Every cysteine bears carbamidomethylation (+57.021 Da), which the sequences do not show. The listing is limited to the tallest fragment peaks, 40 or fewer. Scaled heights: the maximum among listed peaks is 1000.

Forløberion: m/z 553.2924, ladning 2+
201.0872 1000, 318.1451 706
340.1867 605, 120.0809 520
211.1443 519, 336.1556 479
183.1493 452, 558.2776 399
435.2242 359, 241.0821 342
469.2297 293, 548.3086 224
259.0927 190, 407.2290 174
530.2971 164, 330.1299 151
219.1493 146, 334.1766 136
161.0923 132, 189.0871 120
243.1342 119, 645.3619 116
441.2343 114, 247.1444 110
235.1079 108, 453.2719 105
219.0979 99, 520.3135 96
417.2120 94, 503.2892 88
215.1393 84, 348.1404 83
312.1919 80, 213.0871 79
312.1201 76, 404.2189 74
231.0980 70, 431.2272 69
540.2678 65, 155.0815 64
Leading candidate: TSFVLPLEEA - secure, 99%
Chemical formula: C51H80N10O17 | Calculated monoisotopic mass: 1104.5703 Da | Intensity explained: 93% | Bonds covered: 7 of 9 | Measured neutral mass: 1104.570 Da | Peptide ends: one end was not made by the enzyme | Residues whose order the peaks leave open: T1-S2, E9-A10
Fragment assignments:
120.0809,imm F
161.0923,a2
183.1493,internal-LP-CO
189.0871,b2
201.0872,y2-H2O
211.1443,internal-LP
215.1393,internal-LE-CO
219.0979,y2
219.1493,internal-FV-CO
231.0980,internal-EE-CO
235.1079,internal-SF
241.0821,internal-EE-H2O
243.1342,internal-LE
247.1444,internal-FV
259.0927,internal-EE
318.1451,b3-H2O
330.1299,y3-H2O
334.1766,internal-SFV
336.1556,b3
340.1867,internal-PLE
348.1404,y3
407.2290,a4
417.2120,b4-H2O
435.2242,b4
453.2719,internal-LPLE
469.2297,internal-PLEE
520.3135,a5
530.2971,b5-H2O
540.2678,y5-H2O
548.3086,b5
558.2776,y5
645.3619,b6

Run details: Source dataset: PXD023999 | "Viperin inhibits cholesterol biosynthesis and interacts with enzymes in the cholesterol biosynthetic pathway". Sampled organism(s): Homo sapiens. Conditions of this sample: strain: HEK293T; material: cells; genotype: 3x-FLAG-viperin overexpression; treatment: anti-FLAG pull-down; extract: anti-FLAG immunoprecipitation. Enzymatic digestion was performed using trypsin. Mass spectrometer: Orbitrap Fusion. Fragmentation method: HCD.